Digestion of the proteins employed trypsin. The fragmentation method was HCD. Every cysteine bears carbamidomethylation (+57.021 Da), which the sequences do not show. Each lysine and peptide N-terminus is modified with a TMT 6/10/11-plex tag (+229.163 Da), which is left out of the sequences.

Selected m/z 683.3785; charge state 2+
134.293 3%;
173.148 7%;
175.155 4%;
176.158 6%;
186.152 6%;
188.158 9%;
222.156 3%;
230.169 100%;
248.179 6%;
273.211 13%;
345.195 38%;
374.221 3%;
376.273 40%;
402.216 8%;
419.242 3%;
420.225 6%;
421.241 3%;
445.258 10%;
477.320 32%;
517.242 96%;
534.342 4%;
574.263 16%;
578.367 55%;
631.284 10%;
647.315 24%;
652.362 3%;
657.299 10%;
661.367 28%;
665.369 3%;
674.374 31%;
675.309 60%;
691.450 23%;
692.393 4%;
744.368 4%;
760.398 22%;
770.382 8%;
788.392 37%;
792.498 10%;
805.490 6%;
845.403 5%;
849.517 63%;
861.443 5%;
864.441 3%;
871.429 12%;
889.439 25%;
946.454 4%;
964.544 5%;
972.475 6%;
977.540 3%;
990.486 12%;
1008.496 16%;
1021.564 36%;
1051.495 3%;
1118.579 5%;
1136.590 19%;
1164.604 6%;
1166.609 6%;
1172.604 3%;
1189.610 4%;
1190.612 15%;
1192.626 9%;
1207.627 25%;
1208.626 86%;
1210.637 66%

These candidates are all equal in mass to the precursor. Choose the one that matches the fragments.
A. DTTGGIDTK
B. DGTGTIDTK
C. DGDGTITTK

Chosen: C (DGDGTITTK). b and y ions with a match: 6 for A, 8 for B and 16 for C.

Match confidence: 0.99
Identified fragments: 376.273 [y_1], 477.320 [y_2], 578.367 [y_3], 691.450 [y_4], 792.498 [y_5], 849.517 [y_6], 964.544 [y_7], 1021.564 [y_8], 345.195 [b_1], 402.216 [b_2], 517.242 [b_3], 574.263 [b_4], 675.309 [b_5], 788.392 [b_6], 889.439 [b_7], 990.486 [b_8], 657.299 [b_5-H2O], 770.382 [b_6-H2O], 871.429 [b_7-H2O], 972.475 [b_8-H2O], 374.221 [a_2], 647.315 [a_5], 760.398 [a_6], 861.443 [a_7], 674.374 [precursor-H2O 2+], 230.169 [whole tag]